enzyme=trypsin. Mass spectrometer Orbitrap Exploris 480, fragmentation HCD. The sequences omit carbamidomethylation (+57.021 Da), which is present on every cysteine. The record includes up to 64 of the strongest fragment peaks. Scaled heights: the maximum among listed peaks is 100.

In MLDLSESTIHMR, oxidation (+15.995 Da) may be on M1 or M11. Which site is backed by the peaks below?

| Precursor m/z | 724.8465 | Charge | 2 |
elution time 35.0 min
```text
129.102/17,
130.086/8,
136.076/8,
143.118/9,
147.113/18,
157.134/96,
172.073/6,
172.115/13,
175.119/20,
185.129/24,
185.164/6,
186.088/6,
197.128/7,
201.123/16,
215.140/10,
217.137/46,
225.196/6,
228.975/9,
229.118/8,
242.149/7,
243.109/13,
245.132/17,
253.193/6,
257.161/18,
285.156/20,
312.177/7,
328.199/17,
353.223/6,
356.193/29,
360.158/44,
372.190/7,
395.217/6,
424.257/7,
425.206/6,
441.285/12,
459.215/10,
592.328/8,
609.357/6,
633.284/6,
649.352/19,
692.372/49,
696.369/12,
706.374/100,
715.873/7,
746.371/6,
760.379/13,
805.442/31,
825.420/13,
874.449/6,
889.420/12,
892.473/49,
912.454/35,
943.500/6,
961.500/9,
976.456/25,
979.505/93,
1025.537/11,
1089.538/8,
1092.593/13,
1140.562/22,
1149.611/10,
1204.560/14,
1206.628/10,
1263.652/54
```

The site of modification is M11; the peptide is MLDLSESTIHM[Oxidation]R. Localization to M11 is in line with b2 at 245.132, b3 at 360.158 and y8 at 976.456; localization to M1 is not.

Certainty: confident, 99%
Peak assignments:
- 175.12: y1
- 217.14: a2
- 245.13: b2
- 360.16: b3
- 395.22: y3-CH4SO
- 459.22: y3
- 760.38: y6
- 825.42: y7-CH4SO
- 889.42: y7
- 912.45: y8-CH4SO
- 976.46: y8
- 1025.54: y9-CH4SO
- 1089.54: y9
- 1140.56: y10-CH4SO
- 1204.56: y10
Looks chimeric with: AIGGGLSSVGGGSSTIK (2+, m/z 724.39): y1 147.11, b2 185.13, b3 242.15, b5 356.19, y6 592.33, y7 649.35, y8 706.37, y9 805.44, y10 892.47, y11 979.51, y12 1092.59, y13 1149.61, y14 1206.63, y15 1263.65